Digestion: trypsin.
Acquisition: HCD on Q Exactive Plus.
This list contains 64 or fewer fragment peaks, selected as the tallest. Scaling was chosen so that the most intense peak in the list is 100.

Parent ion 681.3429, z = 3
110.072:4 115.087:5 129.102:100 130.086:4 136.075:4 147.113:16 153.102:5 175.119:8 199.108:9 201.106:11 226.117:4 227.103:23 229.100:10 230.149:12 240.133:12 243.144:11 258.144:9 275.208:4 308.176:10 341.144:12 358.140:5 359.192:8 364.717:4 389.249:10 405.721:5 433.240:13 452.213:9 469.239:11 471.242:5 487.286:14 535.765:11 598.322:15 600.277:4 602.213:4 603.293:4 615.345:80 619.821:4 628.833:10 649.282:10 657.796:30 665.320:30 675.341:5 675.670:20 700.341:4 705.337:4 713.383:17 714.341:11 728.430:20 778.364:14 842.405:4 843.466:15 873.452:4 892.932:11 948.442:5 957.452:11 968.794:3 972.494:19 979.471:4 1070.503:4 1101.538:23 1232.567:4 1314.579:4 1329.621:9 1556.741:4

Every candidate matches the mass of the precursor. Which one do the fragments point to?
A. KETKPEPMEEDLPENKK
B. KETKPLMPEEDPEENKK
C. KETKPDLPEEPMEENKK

Answer: A

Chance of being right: 0.99
Fragment ions: 147.11 is y1, 275.21 is y2, 389.25 is y3, 615.35 is y5, 308.18 is y5++, 728.43 is y6, 364.72 is y6++, 843.47 is y7, 972.49 is y8, 1101.54 is y9, 1232.57 is y10, 1329.62 is y11, 665.32 is y11++, 778.36 is y13++, 842.41 is y14++, 892.93 is y15++, 957.45 is y16++, 258.14 is b2, 359.19 is b3, 487.29 is b4, 713.38 is b6, 405.72 is b7++, 471.24 is b8++, 1070.50 is b9, 535.77 is b9++, 600.28 is b10++, 1314.58 is b11, 657.80 is b11++, 714.34 is b12++, 948.44 is b16++, 129.10 is y1-H2O, 130.09 is y1-NH3, 598.32 is y5-NH3, 240.13 is b2-H2O, 649.28 is b11-NH3++, 705.34 is b12-H2O++, 230.15 is a2, 675.34 is prec-H2O+++, 675.67 is prec-NH3+++, 199.11 is internal PE-CO, 201.11 is internal PM-CO, 227.10 is internal PE, 229.10 is internal PM, 243.14 is internal NK, 341.14 is internal PEN, 358.14 is internal EPM, 469.24 is internal PENK, 602.21 is internal PMEED